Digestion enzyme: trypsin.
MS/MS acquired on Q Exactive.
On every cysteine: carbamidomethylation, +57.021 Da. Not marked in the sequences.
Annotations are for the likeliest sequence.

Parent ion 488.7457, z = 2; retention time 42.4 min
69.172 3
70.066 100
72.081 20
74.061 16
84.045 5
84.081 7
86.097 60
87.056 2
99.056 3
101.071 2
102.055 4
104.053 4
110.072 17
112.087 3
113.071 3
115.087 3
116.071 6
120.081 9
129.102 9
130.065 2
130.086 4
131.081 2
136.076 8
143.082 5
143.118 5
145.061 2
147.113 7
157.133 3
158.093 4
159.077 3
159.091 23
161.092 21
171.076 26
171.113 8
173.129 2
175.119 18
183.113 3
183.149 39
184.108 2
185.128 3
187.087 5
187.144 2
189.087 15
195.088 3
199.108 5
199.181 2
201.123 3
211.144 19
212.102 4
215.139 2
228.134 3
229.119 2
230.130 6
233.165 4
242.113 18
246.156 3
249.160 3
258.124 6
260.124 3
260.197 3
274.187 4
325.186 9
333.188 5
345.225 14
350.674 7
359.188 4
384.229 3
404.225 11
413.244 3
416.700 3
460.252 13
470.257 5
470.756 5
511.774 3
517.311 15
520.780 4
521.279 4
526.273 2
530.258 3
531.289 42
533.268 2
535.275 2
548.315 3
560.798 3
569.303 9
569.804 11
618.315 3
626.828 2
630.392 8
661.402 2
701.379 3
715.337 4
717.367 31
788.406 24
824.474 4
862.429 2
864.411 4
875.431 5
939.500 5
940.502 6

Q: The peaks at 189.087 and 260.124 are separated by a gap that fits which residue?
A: Spacing 71.037 -> alanine (A), residue mass 71.037.

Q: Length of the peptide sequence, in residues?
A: Peptide length = 9 residues.

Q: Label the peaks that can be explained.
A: Imm-V 72.08, a1 74.06, Imm-R-NH3 112.09, y1-NH3 158.09, Imm-W 159.09, a2 161.09, b2-H2O 171.08, y1 175.12, b2 189.09, b3-H2O 242.11, y2 246.16, b3 260.12, y3 345.23, y6-NH3²⁺ 350.67, y6²⁺ 359.19, y4 460.25, y5 531.29, y6 717.37, y7 788.41, y8 875.43

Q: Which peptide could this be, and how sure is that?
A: TSAWADVAR
How sure: 99%

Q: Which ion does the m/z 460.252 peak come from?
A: It is y4 at m/z 460.252: the last 4 residues (DVAR), charge 1+.